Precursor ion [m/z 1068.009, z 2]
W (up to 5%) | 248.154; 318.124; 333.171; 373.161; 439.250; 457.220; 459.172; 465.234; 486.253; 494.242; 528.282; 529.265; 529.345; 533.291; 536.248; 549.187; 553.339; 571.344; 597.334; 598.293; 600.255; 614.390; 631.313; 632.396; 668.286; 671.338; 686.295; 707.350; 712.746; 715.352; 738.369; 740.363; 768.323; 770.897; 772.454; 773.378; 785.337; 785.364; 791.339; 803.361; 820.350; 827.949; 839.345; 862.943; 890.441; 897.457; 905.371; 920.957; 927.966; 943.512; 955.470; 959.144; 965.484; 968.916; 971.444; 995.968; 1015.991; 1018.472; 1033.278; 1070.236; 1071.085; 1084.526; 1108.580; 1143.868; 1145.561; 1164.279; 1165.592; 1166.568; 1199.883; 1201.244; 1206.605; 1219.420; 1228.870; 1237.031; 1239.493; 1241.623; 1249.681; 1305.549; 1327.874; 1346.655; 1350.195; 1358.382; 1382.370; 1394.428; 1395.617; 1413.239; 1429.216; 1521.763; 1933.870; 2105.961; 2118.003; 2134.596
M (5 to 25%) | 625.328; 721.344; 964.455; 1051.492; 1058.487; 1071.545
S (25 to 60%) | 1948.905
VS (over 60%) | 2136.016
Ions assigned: 333.171 y3 | 533.291 y5 | 721.344 y7 | 964.455 y9 | 1051.492 y10 | 1948.905 y17 | 1018.472 y18^2 | 625.328 b6 | 785.364 b7 | 971.444 b8 | 1084.526 b9 | 494.242 b5-H2O | 768.323 b7-NH3 | 597.334 a6 | 785.337 internal PNNLC[Carbamidomethyl]W
Candidate: VSPNNLC[Carbamidomethyl]WISGWGMLSADK (almost certain)
Formula: C94H143N25O28S2
Theoretical neutral mass: 2133.9976 Da
Share of listed intensity explained: 29%
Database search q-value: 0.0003
Order not shown by the fragments: P3-L6, G11-W12, G13-M14, L15-S16, A17-K19

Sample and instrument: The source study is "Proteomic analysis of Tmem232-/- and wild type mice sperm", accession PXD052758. organism=Mus musculus. Experimental condition: material: sperm from caudal epididymis; time: 8 weeks old; multiplexed genotypes: Tmem232 knockout and wild type. The proteins were cleaved with trypsin. Analysis was carried out on timsTOF Pro. Charge deconvolution was applied to those fragments whose charge was readable.